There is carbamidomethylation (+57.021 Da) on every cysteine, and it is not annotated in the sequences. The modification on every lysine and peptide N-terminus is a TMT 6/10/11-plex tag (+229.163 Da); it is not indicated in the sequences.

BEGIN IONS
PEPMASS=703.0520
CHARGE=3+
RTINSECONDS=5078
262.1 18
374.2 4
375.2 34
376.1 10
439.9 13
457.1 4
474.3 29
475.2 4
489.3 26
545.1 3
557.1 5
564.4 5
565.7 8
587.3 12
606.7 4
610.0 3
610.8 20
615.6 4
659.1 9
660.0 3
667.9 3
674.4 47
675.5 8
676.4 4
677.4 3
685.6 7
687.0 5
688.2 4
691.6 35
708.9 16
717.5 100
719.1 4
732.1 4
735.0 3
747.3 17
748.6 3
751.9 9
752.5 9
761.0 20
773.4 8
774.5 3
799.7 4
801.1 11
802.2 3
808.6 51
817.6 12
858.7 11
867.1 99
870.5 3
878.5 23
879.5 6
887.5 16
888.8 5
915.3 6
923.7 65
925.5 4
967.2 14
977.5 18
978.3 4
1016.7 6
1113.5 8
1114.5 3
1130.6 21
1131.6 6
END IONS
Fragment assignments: {"262.1": "y2", "375.2": "y3", "474.3": "y4", "587.3": "y5", "674.4": "y6", "773.4": "y7", "887.5": "y8", "1016.7": "y9", "1130.6": "y10", "565.7": "y10²⁺", "747.3": "b5", "878.5": "b6", "439.9": "b6²⁺", "977.5": "b7", "489.3": "b7²⁺", "610.8": "b9²⁺", "667.9": "b10²⁺", "717.5": "b11²⁺", "761.0": "b12²⁺", "817.6": "b13²⁺", "867.1": "b14²⁺", "923.7": "b15²⁺", "967.2": "b16²⁺", "870.5": "y8-NH3", "1113.5": "y10-NH3", "659.1": "b10-H2O²⁺", "751.9": "b12-H2O²⁺", "808.6": "b13-H2O²⁺", "376.1": "y3 13C", "475.2": "y4 13C", "675.5": "y6 13C", "774.5": "y7 13C", "879.5": "b6 13C", "978.3": "b7 13C", "1114.5": "y10-NH3 13C", "1131.6": "y10 13C"}
What it could be:
  AFVEAMVNENVSLVISR: 99%
Formula: C90[13C]4H156N23[15N]O28S
Calculated monoisotopic mass: 2106.1346 Da
Error: -0.2 ppm
Explained intensity: 81%
Cleavages seen: 12 of 16
Protein: COP9 signalosome complex subunit 4 (COPS4, Q9BT78)
Position in protein: 47-63
Precursor neutral mass: 2106.134 Da

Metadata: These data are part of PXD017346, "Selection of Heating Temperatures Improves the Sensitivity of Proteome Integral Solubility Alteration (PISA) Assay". Species sampled: Homo sapiens. Experimental condition: material: cell line lysate. The sample was digested using trypsin. Which instrument and fragmentation? Orbitrap Fusion and CID. MS2 resolution: low (0.5 m/z tolerance).